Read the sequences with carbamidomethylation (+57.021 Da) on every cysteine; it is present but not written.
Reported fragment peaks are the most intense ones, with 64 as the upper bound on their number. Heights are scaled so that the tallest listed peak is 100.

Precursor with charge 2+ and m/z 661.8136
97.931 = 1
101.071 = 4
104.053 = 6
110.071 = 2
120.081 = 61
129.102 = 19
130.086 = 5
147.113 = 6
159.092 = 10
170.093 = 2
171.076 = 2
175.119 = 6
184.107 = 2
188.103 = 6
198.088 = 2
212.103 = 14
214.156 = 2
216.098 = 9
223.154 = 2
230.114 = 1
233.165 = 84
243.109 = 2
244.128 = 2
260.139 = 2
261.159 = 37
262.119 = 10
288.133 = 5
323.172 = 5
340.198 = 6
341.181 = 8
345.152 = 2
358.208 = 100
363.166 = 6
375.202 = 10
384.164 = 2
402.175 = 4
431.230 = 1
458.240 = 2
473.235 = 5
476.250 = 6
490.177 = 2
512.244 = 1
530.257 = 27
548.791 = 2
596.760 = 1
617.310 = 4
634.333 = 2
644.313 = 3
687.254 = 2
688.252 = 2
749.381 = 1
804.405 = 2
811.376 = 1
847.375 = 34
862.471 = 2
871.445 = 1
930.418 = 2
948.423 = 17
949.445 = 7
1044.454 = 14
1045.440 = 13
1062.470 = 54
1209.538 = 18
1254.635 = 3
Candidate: IFNTWMGDPNK (confidence 0.99)
Calculated monoisotopic mass: 1321.6125 Da
Error: +0.1 ppm
From protein: (S)-3-amino-2-methylpropionate transaminase (NEMVEDRAFT_v1g227385, A7SPT6)
Protein positions: 333-343
Order taken from the database: W5-M6
Fragment ions:
  147.113 y1 +K
  358.208 y3 +PN
  473.235 y4 +D
  530.257 y5 +G
  847.375 y7 +WM
  948.423 y8 +T
  1209.538 y10 +FN
  261.159 b2 +IF
  375.202 b3 +N
  476.250 b4 +T
  1062.470 b9
  129.102 y1-H2O
  130.086 y1-NH3
  244.128 y2-NH3
  340.198 y3-H2O
  341.181 y3-NH3
  512.244 y5-H2O
  930.418 y8-H2O
  596.760 y10-NH3++
  458.240 b4-H2O
  644.313 b5-H2O
  1044.454 b9-H2O
  1045.440 b9-NH3
  233.165 a2
  184.107 int PN-CO
  188.103 int NT-CO
  198.088 int NT-H2O
  212.103 int PN
  216.098 int NT
  260.139 int TW-CO
  262.119 int FN
  288.133 int TW
  363.166 int FNT
  384.164 int NTW-H2O
  402.175 int NTW
  490.177 int WMGD
  104.053 imm. M
  120.081 imm. F
  159.092 imm. W

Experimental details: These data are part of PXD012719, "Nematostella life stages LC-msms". The sample originates from Nematostella vectensis. Protein digestion was performed with trypsin. Instrument for these spectra: Q Exactive. Fragment m/z values are singly charged equivalents where a charge could be assigned, and as recorded otherwise.